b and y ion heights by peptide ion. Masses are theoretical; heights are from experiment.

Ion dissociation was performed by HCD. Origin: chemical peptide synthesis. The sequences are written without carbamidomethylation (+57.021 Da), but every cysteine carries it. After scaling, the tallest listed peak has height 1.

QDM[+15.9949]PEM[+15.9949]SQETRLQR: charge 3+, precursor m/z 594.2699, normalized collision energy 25
1. 175.119,"0.01" y1
2. 244.093,"0.05" b2
3. 337.209,"0.02" y5^2
4. 391.128,"0.05" b3
5. 401.730,"0.01" y6^2
6. 465.759,"0.01" y7^2
7. 509.275,"0.10" y8^2
8. 582.793,"0.12" y9^2
9. 647.314,"0.06" y10^2
10. 695.841,"1.00" y11^2
11. 769.359,"0.11" y12^2
12. 826.872,"0.07" y13^2

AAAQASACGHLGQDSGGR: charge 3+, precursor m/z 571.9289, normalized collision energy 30
1. 143.081,"0.23" b2
2. 214.119,"0.10" b3
3. 342.177,"0.07" b4
4. 376.194,"0.15" y4
5. 463.726,"0.06" y9^2
6. 571.283,"0.86" b7
7. 607.770,"0.20" y12^2
8. 651.286,"0.52" y13^2
9. 676.301,"0.24" y7
10. 686.805,"1.00" y14^2
11. 741.823,"0.08" b16^2
12. 750.834,"0.12" y15^2
13. 786.353,"0.24" y16^2
14. 789.385,"0.10" y8
15. 983.465,"0.11" y10
16. 1143.496,"0.06" y11

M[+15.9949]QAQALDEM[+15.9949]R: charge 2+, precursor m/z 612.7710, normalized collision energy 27
1. 175.119,"0.06" y1
2. 276.101,"0.95" b2
3. 322.154,"0.11" y2
4. 347.138,"0.69" b3
5. 439.705,"0.02" y7^2
6. 451.197,"0.21" y3
7. 475.197,"0.24" b4
8. 539.253,"0.03" y9^2
9. 546.234,"0.18" b5
10. 566.224,"0.51" y4
11. 659.318,"0.08" b6
12. 679.308,"0.57" y5
13. 750.345,"0.78" y6
14. 774.345,"0.04" b7
15. 878.404,"0.74" y7
16. 903.388,"0.01" b8
17. 949.441,"1.00" y8
18. 1077.499,"0.07" y9

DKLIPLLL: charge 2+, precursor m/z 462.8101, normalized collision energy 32
1. 132.102,"0.30" y1
2. 244.129,"0.08" b2
3. 245.186,"0.31" y2
4. 284.179,"0.06" b5^2
5. 357.213,"0.18" b3
6. 358.270,"0.01" y3
7. 455.323,"0.26" y4
8. 470.297,"0.54" b4
9. 567.350,"0.42" b5
10. 680.434,"1.00" b6
11. 793.518,"0.18" b7

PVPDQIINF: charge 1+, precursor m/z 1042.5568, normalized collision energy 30
1. 197.128,"0.32" b2
2. 280.129,"0.12" y2
3. 294.181,"0.08" b3
4. 409.208,"0.20" b4
5. 537.267,"0.78" b5
6. 634.356,"0.09" y5
7. 650.351,"1.00" b6
8. 763.435,"0.31" b7
9. 846.436,"0.65" y7
10. 877.478,"0.14" b8

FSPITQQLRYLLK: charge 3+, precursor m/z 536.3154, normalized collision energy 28
1. 147.113,"0.05" y1
2. 235.108,"0.19" b2
3. 260.197,"0.02" y2
4. 531.327,"0.02" y8^2
5. 581.851,"0.27" y9^2
6. 638.393,"0.13" y10^2
7. 686.919,"1.00" y11^2
8. 730.435,"0.12" y12^2

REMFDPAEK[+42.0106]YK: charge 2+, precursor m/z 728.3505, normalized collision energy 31
1. 147.113,"0.16" y1
2. 286.151,"0.03" b2
3. 310.176,"0.25" y2
4. 388.673,"0.01" b6^2
5. 417.191,"0.01" b3
6. 480.282,"0.17" y3
7. 564.260,"0.03" b4
8. 573.766,"0.02" b9^2
9. 609.324,"0.05" y4
10. 655.298,"0.01" b10^2
11. 679.287,"1.00" b5
12. 776.340,"0.02" b6
13. 777.414,"0.42" y6
14. 847.377,"0.09" b7
15. 892.441,"0.02" y7
16. 976.419,"0.26" b8
17. 1146.525,"0.18" b9
18. 1309.588,"0.07" b10

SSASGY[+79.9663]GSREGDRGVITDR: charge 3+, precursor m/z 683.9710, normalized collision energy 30
1. 175.071,"0.21" b2
2. 175.119,"0.71" y1
3. 246.108,"0.07" b3
4. 333.140,"0.05" b4
5. 391.194,"0.04" y3
6. 408.738,"0.45" y7^2
7. 466.251,"0.02" y8^2
8. 494.762,"0.40" y9^2
9. 504.278,"0.07" y4
10. 559.283,"0.08" y10^2
11. 637.334,"0.01" y11^2
12. 660.367,"0.15" y6
13. 680.850,"0.02" y12^2
14. 695.773,"0.18" b13^2
15. 709.361,"0.09" y13^2
16. 724.284,"0.02" b14^2
17. 773.818,"0.06" b15^2
18. 830.360,"0.02" b16^2
19. 830.876,"0.09" y14^2
20. 859.386,"0.31" y15^2
21. 880.884,"0.06" b17^2
22. 902.902,"0.35" y16^2
23. 938.397,"1.00" b18^2
24. 981.937,"0.02" y18^2
25. 1062.389,"0.09" b10
26. 1234.437,"0.13" b12